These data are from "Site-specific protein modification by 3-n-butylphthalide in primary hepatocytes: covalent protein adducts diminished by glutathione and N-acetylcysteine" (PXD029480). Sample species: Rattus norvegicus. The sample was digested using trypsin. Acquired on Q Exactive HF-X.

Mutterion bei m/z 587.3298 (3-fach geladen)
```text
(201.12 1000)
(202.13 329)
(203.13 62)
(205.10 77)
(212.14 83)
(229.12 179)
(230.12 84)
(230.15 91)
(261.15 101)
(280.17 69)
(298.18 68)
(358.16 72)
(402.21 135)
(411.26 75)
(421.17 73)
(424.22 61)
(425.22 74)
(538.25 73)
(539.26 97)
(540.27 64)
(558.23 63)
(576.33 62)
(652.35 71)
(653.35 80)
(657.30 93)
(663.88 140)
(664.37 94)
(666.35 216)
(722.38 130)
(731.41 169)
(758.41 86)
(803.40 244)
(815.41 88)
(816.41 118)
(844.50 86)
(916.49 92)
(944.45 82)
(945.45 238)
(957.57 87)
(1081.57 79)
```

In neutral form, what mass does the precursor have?
1758.968 Da, where the mass equals 3 times (m/z − 1.00728).

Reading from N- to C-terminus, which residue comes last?
Lysine, i.e. K.

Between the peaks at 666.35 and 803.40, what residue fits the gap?
That is a gap of 137.05, so it matches histidine (H) (residue mass 137.06).

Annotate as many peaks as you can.
| m/z | ion |
|---|---|
| 666.35 | y6 |
| 803.40 | y7 +H |
| 402.21 | y7^2 |
| 916.49 | y8 +L |
| 663.88 | y12^2 |
| 205.10 | b2 +FG |
| 731.41 | b7 |
| 844.50 | b8 +I |
| 957.57 | b9 +L |
| 576.33 | b11^2 +HG |
| 722.38 | b13^2 +YE |
| 411.26 | int PTVI |
| 421.17 | int GYEA |

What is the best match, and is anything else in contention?
FGTKPTVILHGYEAVK
Probability: 99%

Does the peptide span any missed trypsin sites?
No missed sites.